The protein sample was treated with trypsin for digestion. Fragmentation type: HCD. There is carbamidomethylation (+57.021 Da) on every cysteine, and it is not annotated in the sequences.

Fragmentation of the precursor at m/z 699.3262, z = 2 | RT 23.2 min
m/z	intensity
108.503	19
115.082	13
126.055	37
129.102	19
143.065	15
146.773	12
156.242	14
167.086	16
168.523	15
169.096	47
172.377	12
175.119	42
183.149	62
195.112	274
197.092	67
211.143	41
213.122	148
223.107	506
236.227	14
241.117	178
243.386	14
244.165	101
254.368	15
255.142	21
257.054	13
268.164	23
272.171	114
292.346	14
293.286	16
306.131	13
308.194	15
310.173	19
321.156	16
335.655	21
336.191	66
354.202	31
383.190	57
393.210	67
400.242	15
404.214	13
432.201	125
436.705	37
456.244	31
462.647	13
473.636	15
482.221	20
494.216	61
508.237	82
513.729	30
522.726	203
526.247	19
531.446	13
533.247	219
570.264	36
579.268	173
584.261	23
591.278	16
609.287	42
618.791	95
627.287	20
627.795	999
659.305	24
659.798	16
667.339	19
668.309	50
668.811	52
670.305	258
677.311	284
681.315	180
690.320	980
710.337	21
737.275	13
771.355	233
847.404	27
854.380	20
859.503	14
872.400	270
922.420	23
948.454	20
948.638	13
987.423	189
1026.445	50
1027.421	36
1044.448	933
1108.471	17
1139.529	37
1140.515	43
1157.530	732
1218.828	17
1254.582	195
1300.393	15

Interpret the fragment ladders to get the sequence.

The precursor's neutral mass is 1396.638 Da, given m/z 699.3262 and charge 2+.

y series, reading in from the C-terminus, initial value water plus a proton (19.018):
y1 175.119: +156.101 = R
y2 272.171: +97.052 = P
y3 432.201: +160.030 = C(+57.02)
y4 533.247: +101.046 = T
y5 670.305: +137.058 = H
y6 771.355: +101.050 = T
y7 872.400: +101.045 = T
y8 987.423: +115.023 = D
y9 1044.448: +57.025 = G
y10 1157.530: +113.082 = L/I
y11 1254.582: +97.052 = P
From: last y ion; to: whole peptide (MH+); difference: 143.06 = T with the terminal +42.01

Starting from a proton (1.007), the b series reads from the N-terminus:
b? 241.117: +240.110 = residues left unassigned
b? 354.202: +113.085 = L/I
b? 526.247: +172.045 = maybe D + G; order not shown
b? 627.287: +101.040 = T

The matching sequence is (+42.01)-TPLGDTTHTCPR, which has a calculated mass of 1396.641 Da. Note that the steps do not separate L from I.

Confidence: very strong
Annotated peaks: 175.119 y1, 183.149 int. PL-CO, 211.143 int. PL, 213.122 a2, 223.107 b2-H2O, 241.117 b2, 255.142 y2-NH3, 268.164 int. PLG, 272.171 y2, 336.191 b3-H2O, 354.202 b3, 383.190 int. PLGD, 393.210 b4-H2O, 432.201 y3, 436.705 y7^2, 494.216 y8^2, 508.237 b5-H2O, 522.726 y9^2, 526.247 b5, 533.247 y4, 570.264 y10-H2O^2, 579.268 y10^2, 609.287 b6-H2O, 618.791 y11-H2O^2, 627.287 b6, 627.795 y11^2, 670.305 y5, 690.320 precursor-H2O^2, 710.337 b7-H2O, 771.355 y6, 854.380 y7-H2O, 872.400 y7, 987.423 y8, 1026.445 y9-H2O, 1027.421 y9-NH3, 1044.448 y9, 1108.471 b10-H2O, 1139.529 y10-H2O, 1140.515 y10-NH3, 1157.530 y10, 1254.582 y11